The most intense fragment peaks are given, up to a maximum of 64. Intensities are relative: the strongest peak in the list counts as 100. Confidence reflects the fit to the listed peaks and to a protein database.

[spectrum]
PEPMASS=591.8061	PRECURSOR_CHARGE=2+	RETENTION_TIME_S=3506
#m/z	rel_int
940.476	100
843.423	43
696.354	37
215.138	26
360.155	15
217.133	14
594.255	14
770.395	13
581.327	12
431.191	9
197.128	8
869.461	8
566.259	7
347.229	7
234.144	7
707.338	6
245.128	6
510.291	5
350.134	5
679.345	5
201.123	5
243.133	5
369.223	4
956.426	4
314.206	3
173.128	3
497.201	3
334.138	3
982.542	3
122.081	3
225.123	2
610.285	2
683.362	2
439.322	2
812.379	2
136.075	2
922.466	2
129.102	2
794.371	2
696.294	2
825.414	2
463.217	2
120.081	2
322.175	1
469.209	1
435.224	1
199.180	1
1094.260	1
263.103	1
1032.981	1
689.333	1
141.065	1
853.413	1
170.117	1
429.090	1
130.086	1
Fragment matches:
234.144,y2
347.229,y3
510.291,y4
581.327,y5
696.354,y6
843.423,y7
940.476,y8
243.133,b2
129.102,y1-H2O
130.086,y1-NH3
825.414,y7-H2O
922.466,y8-H2O
225.123,b2-H2O
322.175,b3-H2O
215.138,a2
173.128,internal IS-CO
201.123,internal IS
217.133,internal PF-CO
245.128,internal PF
263.103,internal FD
334.138,internal FDA
350.134,internal DAY
360.155,internal PFD
431.191,internal PFDA
435.224,internal AYIS
463.217,internal DAYI
497.201,internal FDAY
594.255,internal PFDAY
707.338,internal PFDAYI
120.081,immonium F
136.075,immonium Y
Rank 1: ELPFDAYISK (99%)
Modified residues: none | Elemental formula: C56H83N11O17 | Explained intensity: 81% | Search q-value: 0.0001 | Protein: Porphobilinogen deaminase (hemC, P64340) | Location: 100-109 | Measured neutral mass: 1181.598 Da

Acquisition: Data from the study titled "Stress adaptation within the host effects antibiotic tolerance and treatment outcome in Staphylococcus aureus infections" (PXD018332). In terms of species, the sample is from Staphylococcus aureus. Sample conditions: extract: insoluble protein fraction, trypsin digest. The digestion used trypsin. The instrument was Q Exactive.